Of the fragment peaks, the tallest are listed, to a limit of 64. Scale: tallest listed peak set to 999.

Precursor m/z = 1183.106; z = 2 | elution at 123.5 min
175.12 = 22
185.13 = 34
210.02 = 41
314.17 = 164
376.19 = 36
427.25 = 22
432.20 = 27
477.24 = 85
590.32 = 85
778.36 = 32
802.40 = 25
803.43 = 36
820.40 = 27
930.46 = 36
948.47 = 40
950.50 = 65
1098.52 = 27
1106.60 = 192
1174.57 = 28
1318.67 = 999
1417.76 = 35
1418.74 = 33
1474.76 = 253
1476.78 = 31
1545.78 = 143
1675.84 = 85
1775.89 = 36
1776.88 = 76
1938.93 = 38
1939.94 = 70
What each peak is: 175.12 is y1, 376.19 is y4, 477.24 is y5, 803.43 is y8, 950.50 is y9, 1106.60 is y11, 1318.67 is y13, 1417.76 is y14, 1474.76 is y15, 1545.78 is y16, 1938.93 is y19, 185.13 is b2, 314.17 is b3, 427.25 is b4, 590.32 is b5, 820.40 is b7, 948.47 is b9, 1775.89 is b17, 802.40 is b7-H2O, 930.46 is b9-H2O, 1174.57 is precursor-NH3²⁺, 1776.88 is b17 13C, 1939.94 is y19 13C
ID: LAEIYTEAGVPDGVFNVLTGSGR, 99%
Modified residues: none; Molecular formula: C105H165N27O35; Backbone bonds with an ion: 15 of 22; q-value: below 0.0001; From protein: NAD/NADP-dependent betaine aldehyde dehydrogenase (betB, Q9HTJ1); Position in protein: 188-210; Precursor neutral mass: 2364.197 Da

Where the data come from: The sample originates from Pseudomonas aeruginosa PAO1. Enzyme used for proteolysis: trypsin. Instrument | Q Exactive.